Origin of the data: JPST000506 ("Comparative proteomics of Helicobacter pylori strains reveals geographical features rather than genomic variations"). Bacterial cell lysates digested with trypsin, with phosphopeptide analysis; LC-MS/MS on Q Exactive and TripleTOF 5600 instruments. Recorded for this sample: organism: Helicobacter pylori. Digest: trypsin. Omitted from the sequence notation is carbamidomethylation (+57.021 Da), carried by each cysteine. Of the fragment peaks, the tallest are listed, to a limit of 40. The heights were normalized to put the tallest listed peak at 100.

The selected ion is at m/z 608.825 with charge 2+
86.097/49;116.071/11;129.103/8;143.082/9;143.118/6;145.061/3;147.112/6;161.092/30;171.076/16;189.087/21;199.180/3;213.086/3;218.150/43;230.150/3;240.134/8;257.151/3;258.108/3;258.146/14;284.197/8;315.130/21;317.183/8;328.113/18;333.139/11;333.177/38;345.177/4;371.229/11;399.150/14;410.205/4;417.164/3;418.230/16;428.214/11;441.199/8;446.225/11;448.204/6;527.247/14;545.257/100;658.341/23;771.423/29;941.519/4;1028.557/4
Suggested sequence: TSSGIIIPDN[+0.9840]AK
Chance of being right: 99%
Monoisotopic mass: 1215.6347 Da; Share of listed intensity explained: 91%; Backbone bonds with an ion: 9 of 11; Source protein: Co-chaperonin GroES (groES, P0A0R3); Protein positions: 21-32; Order taken from the database: T1-S2, S3-G4
Peaks accounted for: 86.10 -> imm. L/I; 129.10 -> y1-H2O; 145.06 -> int(SG); 147.11 -> y1; 161.09 -> a2; 171.08 -> b2-H2O; 189.09 -> b2; 213.09 -> int(PD); 218.15 -> y2; 240.13 -> int(SGI-H2O); 258.11 -> b3-H2O; 258.15 -> int(SGI); 284.20 -> int(GII); 315.13 -> b4-H2O; 328.11 -> int(PDN[+0.9840]); 333.14 -> b4; 333.18 -> y3; 345.18 -> int(SSGI); 371.23 -> int(SGII); 399.15 -> int(PDN[+0.9840]A); 418.23 -> a5; 428.21 -> b5-H2O; 441.20 -> int(IPDN[+0.9840]); 446.23 -> b5; 448.20 -> y4; 527.25 -> y5-H2O; 545.26 -> y5; 658.34 -> y6; 771.42 -> y7; 1028.56 -> y10